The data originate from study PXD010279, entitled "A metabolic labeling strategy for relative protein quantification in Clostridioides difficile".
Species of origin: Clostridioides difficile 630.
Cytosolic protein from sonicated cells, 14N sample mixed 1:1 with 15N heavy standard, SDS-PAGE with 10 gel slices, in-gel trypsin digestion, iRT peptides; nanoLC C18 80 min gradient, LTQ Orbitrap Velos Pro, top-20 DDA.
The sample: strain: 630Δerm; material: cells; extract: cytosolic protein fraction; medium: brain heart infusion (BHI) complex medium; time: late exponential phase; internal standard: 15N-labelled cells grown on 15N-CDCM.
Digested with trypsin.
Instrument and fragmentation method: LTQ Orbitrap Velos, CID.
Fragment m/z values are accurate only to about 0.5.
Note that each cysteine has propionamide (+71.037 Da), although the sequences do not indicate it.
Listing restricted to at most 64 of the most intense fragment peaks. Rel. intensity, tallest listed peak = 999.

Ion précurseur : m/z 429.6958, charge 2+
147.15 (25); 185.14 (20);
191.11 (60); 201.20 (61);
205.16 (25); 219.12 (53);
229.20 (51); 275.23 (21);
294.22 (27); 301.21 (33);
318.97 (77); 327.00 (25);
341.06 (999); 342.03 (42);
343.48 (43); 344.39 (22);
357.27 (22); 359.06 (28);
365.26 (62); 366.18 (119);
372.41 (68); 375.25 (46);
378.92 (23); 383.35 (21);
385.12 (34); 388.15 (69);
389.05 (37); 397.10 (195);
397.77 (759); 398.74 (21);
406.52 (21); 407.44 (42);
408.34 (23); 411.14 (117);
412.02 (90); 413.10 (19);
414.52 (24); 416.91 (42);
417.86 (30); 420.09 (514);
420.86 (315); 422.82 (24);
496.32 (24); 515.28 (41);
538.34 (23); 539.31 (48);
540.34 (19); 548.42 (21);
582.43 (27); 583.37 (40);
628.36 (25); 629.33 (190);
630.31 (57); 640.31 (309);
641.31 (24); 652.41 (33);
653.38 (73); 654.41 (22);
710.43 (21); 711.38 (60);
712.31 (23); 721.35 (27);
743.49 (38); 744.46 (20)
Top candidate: M(+15.99)AGSMAFK - fairly high
Elemental formula: C36H59N9O11S2
Mass error: -0.6 ppm
Intensity explained: 13%
Species: Clostridioides difficile
Observed mass: 857.377 Da
Residues whose order the peaks leave open: none
Assigned peaks: 147.15 -> y1 +K, 294.22 -> y2 +F, 365.26 -> y3 +A, 496.32 -> y4 +M, 583.37 -> y5 +S, 640.31 -> y6 +G, 711.38 -> y7 +A, 219.12 -> b2 +M(+15.99)A, 201.20 -> b2-18, 191.11 -> a2, 641.31 -> y6 iso1